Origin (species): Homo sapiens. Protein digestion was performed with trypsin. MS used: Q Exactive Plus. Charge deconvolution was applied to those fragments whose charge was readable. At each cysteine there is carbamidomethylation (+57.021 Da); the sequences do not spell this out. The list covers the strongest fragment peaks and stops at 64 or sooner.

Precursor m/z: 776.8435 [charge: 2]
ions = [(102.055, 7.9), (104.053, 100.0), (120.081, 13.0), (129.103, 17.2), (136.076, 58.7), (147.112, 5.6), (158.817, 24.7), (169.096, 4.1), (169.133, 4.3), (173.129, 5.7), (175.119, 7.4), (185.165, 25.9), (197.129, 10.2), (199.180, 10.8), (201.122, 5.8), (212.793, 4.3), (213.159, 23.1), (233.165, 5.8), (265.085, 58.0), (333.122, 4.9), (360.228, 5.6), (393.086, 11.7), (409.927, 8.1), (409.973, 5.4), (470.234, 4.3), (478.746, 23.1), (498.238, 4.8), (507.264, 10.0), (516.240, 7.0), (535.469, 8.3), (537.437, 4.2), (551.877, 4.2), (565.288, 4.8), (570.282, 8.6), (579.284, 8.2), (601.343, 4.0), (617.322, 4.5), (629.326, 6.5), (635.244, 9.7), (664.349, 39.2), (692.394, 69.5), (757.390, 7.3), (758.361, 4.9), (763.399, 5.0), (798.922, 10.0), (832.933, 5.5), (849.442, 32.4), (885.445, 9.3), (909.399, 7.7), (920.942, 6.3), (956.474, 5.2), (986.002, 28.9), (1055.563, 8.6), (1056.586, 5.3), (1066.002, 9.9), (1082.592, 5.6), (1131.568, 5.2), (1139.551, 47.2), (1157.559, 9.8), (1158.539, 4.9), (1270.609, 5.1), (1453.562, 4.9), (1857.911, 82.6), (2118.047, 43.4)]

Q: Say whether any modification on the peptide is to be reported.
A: No reportable modification.

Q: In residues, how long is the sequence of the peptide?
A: 15 amino acid residues.

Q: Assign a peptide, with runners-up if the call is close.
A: {"TPMSVLQQAGGSMMD": "99%"}

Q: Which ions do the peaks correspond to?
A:
Imm-M: 104.053
y2: 265.085
internal GGSM: 333.122
b5-H2O: 498.238
b5: 516.240
b6: 629.326
b7: 757.390
b8: 885.445
b9: 956.474
b12-H2O: 1139.551
b12: 1157.559
b13-H2O: 1270.609

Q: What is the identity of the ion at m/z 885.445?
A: The ion b8 accounts for m/z 885.445: the first 8 residues (TPMSVLQQ), charge 1+.